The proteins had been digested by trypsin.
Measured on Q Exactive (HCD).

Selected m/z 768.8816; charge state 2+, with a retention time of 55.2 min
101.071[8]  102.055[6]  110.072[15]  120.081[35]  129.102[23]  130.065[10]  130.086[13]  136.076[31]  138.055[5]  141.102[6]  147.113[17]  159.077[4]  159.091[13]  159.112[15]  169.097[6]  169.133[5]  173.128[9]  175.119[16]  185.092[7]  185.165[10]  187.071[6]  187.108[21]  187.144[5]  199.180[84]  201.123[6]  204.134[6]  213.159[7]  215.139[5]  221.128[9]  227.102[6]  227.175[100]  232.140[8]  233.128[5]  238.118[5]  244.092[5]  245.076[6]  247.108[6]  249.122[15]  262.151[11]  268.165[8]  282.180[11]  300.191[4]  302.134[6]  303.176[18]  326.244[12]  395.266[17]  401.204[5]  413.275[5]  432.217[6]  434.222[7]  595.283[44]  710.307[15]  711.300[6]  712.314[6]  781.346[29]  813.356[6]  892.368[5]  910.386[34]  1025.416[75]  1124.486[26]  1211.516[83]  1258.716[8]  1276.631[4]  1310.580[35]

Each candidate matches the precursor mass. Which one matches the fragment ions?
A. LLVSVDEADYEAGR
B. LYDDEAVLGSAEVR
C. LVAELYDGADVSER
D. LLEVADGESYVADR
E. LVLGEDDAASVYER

A (LLVSVDEADYEAGR).

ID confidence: secure, 99%
Annotated peaks:
* 102.055 = E immonium
* 136.076 = Y immonium
* 159.077 = int(AD-CO)
* 159.112 = int(VS-CO)
* 169.097 = int(VS-H2O)
* 175.119 = y1
* 185.165 = int(LV-CO)
* 187.071 = int(AD)
* 187.108 = int(VS)
* 199.180 = a2
* 213.159 = int(LV)
* 227.175 = b2
* 232.140 = y2
* 245.076 = int(DE)
* 282.180 = int(LVS-H2O)
* 300.191 = int(LVS)
* 302.134 = int(SVD)
* 303.176 = y3
* 326.244 = b3
* 395.266 = b4-H2O
* 401.204 = int(VSVD)
* 413.275 = b4
* 432.217 = y4
* 595.283 = y5
* 710.307 = y6
* 781.346 = y7
* 892.368 = y8-H2O
* 910.386 = y8
* 1025.416 = y9
* 1124.486 = y10
* 1211.516 = y11
* 1310.580 = y12